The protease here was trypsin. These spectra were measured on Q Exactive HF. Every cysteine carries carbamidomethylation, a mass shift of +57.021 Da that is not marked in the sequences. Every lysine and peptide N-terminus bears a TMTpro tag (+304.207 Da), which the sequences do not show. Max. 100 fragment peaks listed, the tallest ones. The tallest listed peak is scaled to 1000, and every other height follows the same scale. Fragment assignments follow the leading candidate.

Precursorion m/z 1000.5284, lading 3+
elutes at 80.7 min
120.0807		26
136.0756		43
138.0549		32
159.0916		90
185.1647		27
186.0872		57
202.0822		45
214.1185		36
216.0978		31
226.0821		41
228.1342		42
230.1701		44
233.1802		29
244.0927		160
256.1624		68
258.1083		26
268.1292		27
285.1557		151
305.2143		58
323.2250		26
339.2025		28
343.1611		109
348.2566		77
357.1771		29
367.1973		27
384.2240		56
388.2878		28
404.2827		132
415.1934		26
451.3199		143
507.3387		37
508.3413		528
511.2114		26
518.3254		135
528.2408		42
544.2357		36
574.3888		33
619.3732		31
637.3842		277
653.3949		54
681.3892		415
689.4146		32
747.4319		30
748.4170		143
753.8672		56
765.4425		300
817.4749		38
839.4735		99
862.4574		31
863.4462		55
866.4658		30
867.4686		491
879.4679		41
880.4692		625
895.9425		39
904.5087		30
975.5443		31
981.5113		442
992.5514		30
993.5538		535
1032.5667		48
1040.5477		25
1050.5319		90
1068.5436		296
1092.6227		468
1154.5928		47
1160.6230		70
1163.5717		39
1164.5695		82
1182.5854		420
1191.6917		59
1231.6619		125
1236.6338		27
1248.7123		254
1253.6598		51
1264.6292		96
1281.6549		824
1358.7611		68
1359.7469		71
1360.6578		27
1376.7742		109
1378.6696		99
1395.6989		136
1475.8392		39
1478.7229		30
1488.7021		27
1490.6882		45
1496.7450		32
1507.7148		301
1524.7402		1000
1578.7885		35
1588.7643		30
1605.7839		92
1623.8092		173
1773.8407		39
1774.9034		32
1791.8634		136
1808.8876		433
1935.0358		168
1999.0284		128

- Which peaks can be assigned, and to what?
  y1 (451.3199), y2 (508.3413), y3 (637.3842), y4 (765.4425), y5 (880.4692), y6 (993.5538), y7 (1092.6227), y8 (1191.6917), y9 (1248.7123), y10 (1376.7742), y11 (1475.8392), b1 (404.2827), b2 (518.3254), b3 (681.3892), b4 (867.4686), b5 (981.5113), b6 (1068.5436), b7 (1182.5854), b8 (1281.6549), b9 (1395.6989), b10 (1524.7402), b11 (1623.8092), b13 (1808.8876), y3-H2O (619.3732), y4-H2O (747.4319), y4-NH3 (748.4170), y5-H2O (862.4574), y5-NH3 (863.4462), y6-H2O (975.5443), y10-H2O (1358.7611), y10-NH3 (1359.7469), b6-H2O (1050.5319), b7-H2O (1164.5695), b8-NH3 (1264.6292), b9-NH3 (1378.6696), b10-NH3 (1507.7148), b13-NH3 (1791.8634), a3 (653.3949), a4 (839.4735), a6 (1040.5477), a7 (1154.5928), a8 (1253.6598), a10 (1496.7450), int(QG) (186.0872), int(NS) (202.0822), int(NV) (214.1185), int(NE-CO) (216.0978), int(NE-H2O) (226.0821), int(VQ) (228.1342), int(NE) (244.0927), int(QE) (258.1083), int(VQG) (285.1557), int(VNE) (343.1611), int(EVQ) (357.1771), int(VQGV) (384.2240), int(NSNV) (415.1934), imm Y (136.0756), imm W (159.0916), whole tag (305.2143)

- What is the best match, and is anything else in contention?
    VNYWNSNVNEVQGVVIDQEGK [99%]

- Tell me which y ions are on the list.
  y1, y2, y3, y4, y5, y6, y7, y8, y9, y10 and y11.

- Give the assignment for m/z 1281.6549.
  Peak at m/z 1281.6549, assigned b8: the first 8 residues (VNYWNSNV), charge 1+.